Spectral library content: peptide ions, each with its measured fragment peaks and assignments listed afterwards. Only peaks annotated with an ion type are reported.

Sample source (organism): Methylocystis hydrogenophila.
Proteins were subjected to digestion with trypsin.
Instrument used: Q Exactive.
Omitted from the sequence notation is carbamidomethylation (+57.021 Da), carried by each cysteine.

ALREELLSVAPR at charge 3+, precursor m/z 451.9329
102.06 3.0 [Imm-E]
157.13 10.1 [a2]
159.11 16.7 [SV-CO internal]
173.13 2.6 [LS-CO internal]
175.12 14.0 [y1]
185.13 4.6 [b2]
187.11 7.0 [SV internal]
201.12 4.4 [LS internal]
255.15 17.2 [y2-NH3]
272.17 16.1 [y2]
300.16 3.1 [b5++]
326.18 4.7 [y3-NH3]
341.23 2.3 [b3]
343.21 46.2 [y3]
356.70 2.4 [b6++]
442.28 27.6 [y4]
445.93 3.4 [p-H2O+++]
446.25 6.4 [p-NH3+++]
470.28 2.3 [b4]
511.30 2.4 [y5-H2O]
528.28 2.4 [LREE internal]
529.31 100.0 [y5]
571.32 4.3 [a5]
599.32 47.3 [b5]
624.38 3.4 [y6-H2O]
642.39 13.2 [y6]
684.40 10.7 [a6]
712.40 63.4 [b6]
797.49 7.2 [a7]
825.48 11.2 [b7]
894.50 6.7 [b8-H2O]
912.51 4.7 [b8]
Confidence in the match: 99%

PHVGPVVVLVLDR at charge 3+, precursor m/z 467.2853
110.07 6.4 [Imm-H]
158.09 4.6 [y1-NH3]
175.12 46.8 [y1]
185.17 32.4 [VL-CO internal]
201.12 1.7 [LD-CO internal]
213.16 16.2 [VL internal]
229.12 1.9 [LD internal]
235.12 30.1 [b2]
244.63 6.6 [b5++]
273.12 8.9 [y2-NH3]
290.15 12.2 [y2]
294.17 1.9 [b6++]
308.19 1.7 [y5++]
334.19 10.4 [b3]
343.70 8.9 [b7++]
353.22 4.6 [VGPV internal]
386.20 6.9 [y3-NH3]
391.21 17.5 [b4]
393.24 1.8 [b8++]
403.23 53.3 [y3]
407.26 1.5 [y7++]
485.27 1.8 [y4-NH3]
488.26 2.2 [b5]
502.30 100.0 [y4]
559.33 12.5 [a6]
587.33 63.8 [b6]
615.38 95.2 [y5]
658.41 13.8 [a7]
686.40 88.9 [b7]
714.45 45.8 [y6]
785.47 34.2 [b8]
813.52 7.0 [y7]
898.55 6.5 [b9]
Confidence in the match: 99%